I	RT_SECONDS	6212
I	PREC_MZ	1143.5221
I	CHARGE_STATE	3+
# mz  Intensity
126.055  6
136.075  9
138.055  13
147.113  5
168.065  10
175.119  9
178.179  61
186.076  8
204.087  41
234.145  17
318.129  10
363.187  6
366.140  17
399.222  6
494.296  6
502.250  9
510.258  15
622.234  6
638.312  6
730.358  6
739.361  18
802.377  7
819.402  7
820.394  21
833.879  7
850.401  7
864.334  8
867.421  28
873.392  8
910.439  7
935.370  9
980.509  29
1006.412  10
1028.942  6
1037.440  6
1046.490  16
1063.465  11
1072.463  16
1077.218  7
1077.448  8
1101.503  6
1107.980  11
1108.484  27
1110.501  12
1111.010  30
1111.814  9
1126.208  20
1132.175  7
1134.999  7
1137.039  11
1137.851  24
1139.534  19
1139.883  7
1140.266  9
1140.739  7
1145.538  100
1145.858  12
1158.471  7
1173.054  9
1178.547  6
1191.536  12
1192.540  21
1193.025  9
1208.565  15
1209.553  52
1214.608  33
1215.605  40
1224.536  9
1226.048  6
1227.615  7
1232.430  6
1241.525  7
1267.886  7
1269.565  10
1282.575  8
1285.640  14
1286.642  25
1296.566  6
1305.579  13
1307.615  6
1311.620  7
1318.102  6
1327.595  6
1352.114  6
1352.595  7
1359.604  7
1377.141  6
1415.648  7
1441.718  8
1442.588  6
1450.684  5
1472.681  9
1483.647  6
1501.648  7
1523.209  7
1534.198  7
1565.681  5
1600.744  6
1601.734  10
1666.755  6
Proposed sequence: SPLTIC(+57.02)FPEYPGSN(+0.98)TYEDAAAYIQTQFESK (fair, 65%)
Peaks accounted for: 147.113 (y1) | 234.145 (y2) | 363.187 (y3) | 510.258 (y4) | 638.312 (y5) | 739.361 (y6) | 867.421 (y7) | 980.509 (y8) | 1214.608 (y10) | 1285.640 (y11) | 1600.744 (y14) | 1111.010 (y20^2+) | 1192.540 (y21^2+) | 1305.579 (y23^2+) | 399.222 (b4) | 819.402 (b7) | 1208.565 (b10) | 850.401 (y7-NH3) | 873.392 (y15-H2O^2+) | 1296.566 (y23-H2O^2+) | 494.296 (b5-H2O) | 1137.851 (precursor-NH3^3+) | 136.075 (imm. Y) | 1215.605 (y10 iso1) | 1601.734 (y14 iso1)

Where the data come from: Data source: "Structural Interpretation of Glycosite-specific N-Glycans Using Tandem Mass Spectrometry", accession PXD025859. Conditions of this sample: organism: Mus musculus; material: brain; treatment: sialidase. The protease used was trypsin. The mass spectrometer used was Orbitrap Fusion Lumos, with HCD as the fragmentation method.